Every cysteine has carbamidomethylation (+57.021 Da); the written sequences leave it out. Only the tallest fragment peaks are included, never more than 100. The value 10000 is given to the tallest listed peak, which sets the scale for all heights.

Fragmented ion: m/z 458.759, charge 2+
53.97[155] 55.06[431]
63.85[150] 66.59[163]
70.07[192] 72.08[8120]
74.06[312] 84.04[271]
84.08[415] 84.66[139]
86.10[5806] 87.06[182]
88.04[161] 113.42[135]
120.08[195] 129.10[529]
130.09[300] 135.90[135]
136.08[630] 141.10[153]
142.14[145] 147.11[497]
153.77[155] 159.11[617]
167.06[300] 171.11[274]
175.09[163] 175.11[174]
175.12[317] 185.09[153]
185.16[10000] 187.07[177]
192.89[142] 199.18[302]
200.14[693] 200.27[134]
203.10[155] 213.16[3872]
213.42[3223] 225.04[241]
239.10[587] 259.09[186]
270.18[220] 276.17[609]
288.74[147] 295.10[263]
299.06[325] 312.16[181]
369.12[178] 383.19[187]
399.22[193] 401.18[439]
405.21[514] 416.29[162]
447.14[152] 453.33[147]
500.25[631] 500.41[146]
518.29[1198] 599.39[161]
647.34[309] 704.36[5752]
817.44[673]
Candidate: VLGELETR
Estimated confidence: 0.99
Close rivals: -
Mods: none | Molecular formula: C39H69N11O14 | Calculated monoisotopic mass: 915.5025 Da | Cleavages seen: 7 of 7 | Protein match: Haloacid dehalogenase, type II (CNAG_04067, J9VGQ0) | Location: 47-54 | Protein's organism: Cryptococcus neoformans
Annotated peaks:
175.12,y1
276.17,y2
405.21,y3
518.29,y4
647.34,y5
704.36,y6
817.44,y7
213.16,b2
270.18,b3
399.22,b4
185.16,a2
171.11,int LG
187.07,int GE
72.08,immonium V
74.06,immonium T
84.04,immonium E-H2O
86.10,immonium L/I

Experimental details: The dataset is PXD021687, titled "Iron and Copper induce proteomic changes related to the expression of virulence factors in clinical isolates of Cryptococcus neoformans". Material from Cryptococcus neoformans VNI was analysed. Conditions of this sample: strain: clinical isolate 2807 (VNI); material: cytoplasmic protein extract of yeast cells; medium: minimal medium. Enzyme used for proteolysis: trypsin. MS/MS acquired on Q Exactive HF.